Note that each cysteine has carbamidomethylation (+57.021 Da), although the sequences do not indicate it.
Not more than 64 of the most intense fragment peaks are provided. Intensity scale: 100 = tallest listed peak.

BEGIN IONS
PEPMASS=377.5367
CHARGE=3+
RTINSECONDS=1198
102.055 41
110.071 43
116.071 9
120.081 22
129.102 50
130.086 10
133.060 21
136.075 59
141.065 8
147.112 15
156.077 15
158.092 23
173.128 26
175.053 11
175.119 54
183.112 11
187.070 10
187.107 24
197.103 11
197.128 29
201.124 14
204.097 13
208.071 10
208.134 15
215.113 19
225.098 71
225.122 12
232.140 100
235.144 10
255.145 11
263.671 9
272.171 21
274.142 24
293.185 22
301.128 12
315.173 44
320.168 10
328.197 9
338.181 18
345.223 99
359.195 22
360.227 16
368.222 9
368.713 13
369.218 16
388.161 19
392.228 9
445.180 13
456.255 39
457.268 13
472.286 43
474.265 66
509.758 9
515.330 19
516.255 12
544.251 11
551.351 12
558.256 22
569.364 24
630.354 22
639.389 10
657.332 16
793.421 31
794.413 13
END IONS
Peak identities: 102.055: E immonium, 110.071: H immonium, 136.075: Y immonium, 158.092: y1-NH3, 173.128: a2, 175.119: y1, 183.112: b2-H2O, 197.103: SH-CO internal, 201.124: b2, 215.113: y2-NH3, 225.098: SH internal, 232.140: y2, 301.128: HY internal, 320.168: b3-H2O, 328.197: y3-NH3, 338.181: b3, 345.223: y3, 388.161: SHY internal, 445.180: SHYG internal, 456.255: y4-H2O, 474.265: y4, 630.354: y6, 657.332: b6, 793.421: y7
ID: LSHYGVELGR 99%
Mods: none | Molecular formula: C50H79N15O15 | Calculated monoisotopic mass: 1129.5880 Da | Precursor error: +0.2 ppm | Bonds covered: 7 of 9 | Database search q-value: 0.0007

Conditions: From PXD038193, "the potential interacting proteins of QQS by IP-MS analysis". Organism of origin: Arabidopsis thaliana. Experimental condition: material: anthers; time: flower stage 12-15; genotype: wild type; extract: anti-GFP immunoprecipitation. Peptides were produced with trypsin as the protease. Mass spectrometer LTQ, fragmentation HCD.